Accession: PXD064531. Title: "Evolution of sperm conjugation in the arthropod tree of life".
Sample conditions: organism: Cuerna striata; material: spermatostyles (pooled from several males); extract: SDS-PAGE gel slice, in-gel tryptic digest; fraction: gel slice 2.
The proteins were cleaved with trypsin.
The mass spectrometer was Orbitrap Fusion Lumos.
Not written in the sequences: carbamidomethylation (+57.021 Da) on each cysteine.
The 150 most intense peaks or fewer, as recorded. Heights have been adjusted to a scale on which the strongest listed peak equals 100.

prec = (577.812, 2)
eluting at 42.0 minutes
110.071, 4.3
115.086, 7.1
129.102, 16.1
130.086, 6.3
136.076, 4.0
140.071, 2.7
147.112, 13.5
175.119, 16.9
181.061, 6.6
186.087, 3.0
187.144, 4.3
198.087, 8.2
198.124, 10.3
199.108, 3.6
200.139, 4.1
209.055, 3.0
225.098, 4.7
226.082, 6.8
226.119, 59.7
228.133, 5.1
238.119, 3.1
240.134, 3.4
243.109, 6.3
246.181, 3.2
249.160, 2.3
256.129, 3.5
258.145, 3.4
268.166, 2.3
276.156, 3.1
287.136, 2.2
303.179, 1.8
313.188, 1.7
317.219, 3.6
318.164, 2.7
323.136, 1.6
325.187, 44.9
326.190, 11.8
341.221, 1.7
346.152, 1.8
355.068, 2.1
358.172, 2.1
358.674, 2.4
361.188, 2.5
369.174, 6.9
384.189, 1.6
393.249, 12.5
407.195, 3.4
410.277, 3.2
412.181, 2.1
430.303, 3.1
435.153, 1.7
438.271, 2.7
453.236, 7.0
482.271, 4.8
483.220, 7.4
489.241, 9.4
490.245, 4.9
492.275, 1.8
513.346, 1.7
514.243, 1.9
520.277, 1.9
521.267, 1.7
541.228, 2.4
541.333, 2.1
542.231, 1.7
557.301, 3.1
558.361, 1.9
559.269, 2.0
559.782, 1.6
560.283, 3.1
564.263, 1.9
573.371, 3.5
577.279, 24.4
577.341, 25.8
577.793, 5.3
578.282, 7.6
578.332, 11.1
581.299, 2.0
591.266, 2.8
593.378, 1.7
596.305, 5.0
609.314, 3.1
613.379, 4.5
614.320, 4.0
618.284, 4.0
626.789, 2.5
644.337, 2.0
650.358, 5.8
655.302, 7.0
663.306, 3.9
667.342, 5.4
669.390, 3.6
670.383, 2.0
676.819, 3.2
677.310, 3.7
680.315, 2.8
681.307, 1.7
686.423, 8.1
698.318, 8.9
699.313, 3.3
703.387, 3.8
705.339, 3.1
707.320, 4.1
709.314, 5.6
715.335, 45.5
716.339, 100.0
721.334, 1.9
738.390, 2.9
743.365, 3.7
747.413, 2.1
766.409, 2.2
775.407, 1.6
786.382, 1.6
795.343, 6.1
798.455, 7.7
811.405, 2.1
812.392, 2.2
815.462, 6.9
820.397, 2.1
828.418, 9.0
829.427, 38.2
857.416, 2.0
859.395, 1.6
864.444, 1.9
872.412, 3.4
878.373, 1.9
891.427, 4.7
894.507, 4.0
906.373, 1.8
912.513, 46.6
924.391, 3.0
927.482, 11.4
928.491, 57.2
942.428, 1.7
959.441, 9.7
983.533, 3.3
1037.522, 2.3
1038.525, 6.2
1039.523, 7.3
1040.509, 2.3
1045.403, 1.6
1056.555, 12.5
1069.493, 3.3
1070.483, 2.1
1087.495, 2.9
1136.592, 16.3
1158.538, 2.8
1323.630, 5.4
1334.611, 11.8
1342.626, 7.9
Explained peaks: 147.112 y1+ +K, 246.181 y2+ +V, 317.219 y3+ +A, 430.303 y4+ +L, 558.361 y5+ +Q, 686.423 y6+ +Q, 815.462 y7+ +E, 912.513 y8+ +P, 243.109 b2+ +QN, 129.102 y1-H2O+, 130.086 y1-NH3+, 541.333 y5-NH3+, 669.390 y6-NH3+, 894.507 y8-H2O+, 225.098 b2-H2O+, 226.082 b2-NH3+, 323.136 b3-NH3+, 820.397 b7-H2O+, 891.427 b8-H2O+
Rank 1: QNPEQQLAVK - 90%
PTMs: none
Formula: C49H83N15O17
Backbone bonds with an ion: 8 of 9
Precursor neutral mass: 1153.609 Da